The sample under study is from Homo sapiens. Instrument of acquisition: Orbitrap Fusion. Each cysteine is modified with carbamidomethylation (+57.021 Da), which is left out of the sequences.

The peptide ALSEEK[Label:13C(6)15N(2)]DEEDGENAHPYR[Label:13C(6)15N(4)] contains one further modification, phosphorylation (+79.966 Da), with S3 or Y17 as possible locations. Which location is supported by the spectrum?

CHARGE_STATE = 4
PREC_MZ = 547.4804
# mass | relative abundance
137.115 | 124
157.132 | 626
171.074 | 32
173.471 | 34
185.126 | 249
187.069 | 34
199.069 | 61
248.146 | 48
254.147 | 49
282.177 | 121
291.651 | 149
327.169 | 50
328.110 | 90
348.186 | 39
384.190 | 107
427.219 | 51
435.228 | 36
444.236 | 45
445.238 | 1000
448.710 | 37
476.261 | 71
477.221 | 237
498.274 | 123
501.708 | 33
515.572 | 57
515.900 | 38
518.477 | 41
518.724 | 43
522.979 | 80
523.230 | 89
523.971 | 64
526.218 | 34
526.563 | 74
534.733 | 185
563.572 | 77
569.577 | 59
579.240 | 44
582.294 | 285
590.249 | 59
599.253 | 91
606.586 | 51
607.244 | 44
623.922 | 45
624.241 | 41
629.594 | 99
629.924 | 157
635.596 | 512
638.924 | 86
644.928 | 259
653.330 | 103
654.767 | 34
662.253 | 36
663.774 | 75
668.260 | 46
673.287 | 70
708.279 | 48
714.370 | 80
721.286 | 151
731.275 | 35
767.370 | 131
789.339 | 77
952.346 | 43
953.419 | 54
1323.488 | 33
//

Evidence: y3 at 445.238, y8^2 at 477.221 and y4 at 582.294. Fits S3. Does not fit Y17. The site turns out to be S3: ALS[Phospho]EEK[Label:13C(6)15N(2)]DEEDGENAHPYR[Label:13C(6)15N(4)].

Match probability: 99%
Ion assignments: 348.186 -> y2 +YR[Label:13C(6)15N(4)]; 445.238 -> y3 +P; 582.294 -> y4 +H; 291.651 -> y4^2; 653.330 -> y5 +A; 327.169 -> y5^2; 767.370 -> y6 +N; 384.190 -> y6^2; 448.710 -> y7^2 +E; 477.221 -> y8^2 +G; 534.733 -> y9^2 +D; 599.253 -> y10^2 +E; 663.774 -> y11^2 +E; 721.286 -> y12^2 +D; 789.339 -> y13^2 +K[Label:13C(6)15N(2)]; 526.563 -> y13^3; 569.577 -> y14^3 +E; 185.126 -> b2 +AL; 668.260 -> b17^3; 526.218 -> y9-NH3^2; 590.249 -> y10-H2O^2; 654.767 -> y11-H2O^2; 254.147 -> b3-H3PO4; 157.132 -> a2; 522.979 -> prec-H3PO4^4; 187.069 -> int GE; 523.230 -> prec-H3PO4^4+i